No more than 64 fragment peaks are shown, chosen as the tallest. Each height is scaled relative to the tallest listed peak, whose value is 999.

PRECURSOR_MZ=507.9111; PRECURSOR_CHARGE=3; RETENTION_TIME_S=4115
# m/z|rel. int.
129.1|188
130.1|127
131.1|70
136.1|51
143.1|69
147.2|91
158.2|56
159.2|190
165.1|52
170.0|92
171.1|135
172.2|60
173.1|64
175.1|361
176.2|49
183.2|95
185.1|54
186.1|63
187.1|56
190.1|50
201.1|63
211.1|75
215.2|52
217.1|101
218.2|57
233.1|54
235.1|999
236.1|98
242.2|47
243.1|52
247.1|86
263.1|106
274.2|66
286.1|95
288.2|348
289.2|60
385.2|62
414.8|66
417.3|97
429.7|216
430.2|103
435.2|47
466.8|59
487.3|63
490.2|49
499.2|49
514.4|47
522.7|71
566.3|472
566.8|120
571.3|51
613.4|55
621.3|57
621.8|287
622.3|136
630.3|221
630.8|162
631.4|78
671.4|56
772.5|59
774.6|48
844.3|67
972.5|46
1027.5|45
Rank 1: DFQSADAVRDELR, 99%
Modifications: none
Formula: C63H100N20O24
Error: -6.9 ppm
Backbone bonds with an ion: 7 of 12
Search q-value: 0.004
Protein match: Cysteinyl-tRNA ligase anticodon binding domain-containing protein (AB1Y20_005677, A0AB34J786)
Protein positions: 220-232
Organism: Prymnesium parvum
Order taken from the database: D1-F2, A5-D6, A7-D10
Peak identities: 158.2 = y1-NH3+, 175.1 = y1+, 235.1 = a2+, 263.1 = b2+, 288.2 = y2+, 417.3 = y3+, 429.7 = y7++, 522.7 = y9++, 566.3 = y10++, 621.8 = y11-NH3++ or y11-H2O++, 630.3 = y11++, 671.4 = y5-NH3+, 972.5 = b9-H2O+

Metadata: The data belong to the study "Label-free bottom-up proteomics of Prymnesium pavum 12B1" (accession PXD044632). The specimen is from Prymnesium parvum. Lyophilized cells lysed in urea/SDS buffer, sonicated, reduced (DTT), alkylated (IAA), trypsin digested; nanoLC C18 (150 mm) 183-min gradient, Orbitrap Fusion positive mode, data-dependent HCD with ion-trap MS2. Sample conditions: strain: 12B1; material: lyophilized cell pellet; extract: tryptic peptides (urea/SDS lysate). Proteins were cut into peptides with trypsin. Tandem mass spectra were obtained on Orbitrap Fusion by means of HCD fragmentation. MS2 resolution: low (0.5 m/z tolerance).